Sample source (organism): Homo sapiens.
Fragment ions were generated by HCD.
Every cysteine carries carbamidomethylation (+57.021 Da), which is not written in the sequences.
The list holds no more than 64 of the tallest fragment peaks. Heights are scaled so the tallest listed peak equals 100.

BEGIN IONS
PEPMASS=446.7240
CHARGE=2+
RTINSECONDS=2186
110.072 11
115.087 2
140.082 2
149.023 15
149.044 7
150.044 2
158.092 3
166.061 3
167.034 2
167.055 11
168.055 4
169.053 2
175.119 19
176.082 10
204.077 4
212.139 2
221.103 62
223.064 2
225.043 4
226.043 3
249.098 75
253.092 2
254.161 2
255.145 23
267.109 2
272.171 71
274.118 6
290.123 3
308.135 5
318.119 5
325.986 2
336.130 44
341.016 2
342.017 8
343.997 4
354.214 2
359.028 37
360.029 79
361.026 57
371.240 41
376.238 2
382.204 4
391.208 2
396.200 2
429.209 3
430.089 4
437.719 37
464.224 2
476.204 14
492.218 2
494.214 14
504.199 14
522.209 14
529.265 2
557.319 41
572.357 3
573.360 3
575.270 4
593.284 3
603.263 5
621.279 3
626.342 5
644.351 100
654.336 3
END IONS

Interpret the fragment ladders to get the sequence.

Precursor record: m/z 446.7240 | charge 2+ | neutral mass 891.433 Da.

Starting from water plus a proton (19.018), the y series reads from the C-terminus:
y1 175.119: +156.101 = R
y2 272.171: +97.052 = P
y3 371.240: +99.069 = V
y4 557.319: +186.079 = W
y5 644.351: +87.032 = S
Gap between the last y ion and the whole peptide (MH+): 248.09 = a gap (could be M(+15.99) + T, in either order)

b ions: N-terminus first, starting mass one proton (1.007):
b2 249.098: +248.091 = a gap (could be M(+15.99) + T, in either order)
b3 336.130: +87.032 = S
b4 522.209: +186.079 = W
b5 621.279: +99.070 = V
From the final b ion to the whole peptide (MH+ minus water): 253.15 = a gap (could be P + R, in either order)

Together the steps give <gap 248.091>SWVPR, with each open stretch written as its mass.

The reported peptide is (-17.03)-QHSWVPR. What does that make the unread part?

248.091 Da is (-17.03)-QH, whose residues add up to 248.091.
Peptide mass: 891.435 Da (calculated).

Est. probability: 99%
Annotation: 110.072: imm H, 158.092: y1-NH3, 175.119: y1, 221.103: a2, 249.098: b2, 253.092: b4-NH3²⁺, 254.161: y2-H2O, 255.145: y2-NH3, 272.171: y2, 274.118: int(SW), 308.135: a3, 318.119: b3-H2O, 336.130: b3, 354.214: y3-NH3, 371.240: y3, 382.204: y6-H2O²⁺, 391.208: y6²⁺, 437.719: precursor-H2O²⁺, 494.214: a4, 504.199: b4-H2O, 522.209: b4, 557.319: y4, 593.284: a5, 603.263: b5-H2O, 621.279: b5, 626.342: y5-H2O, 644.351: y5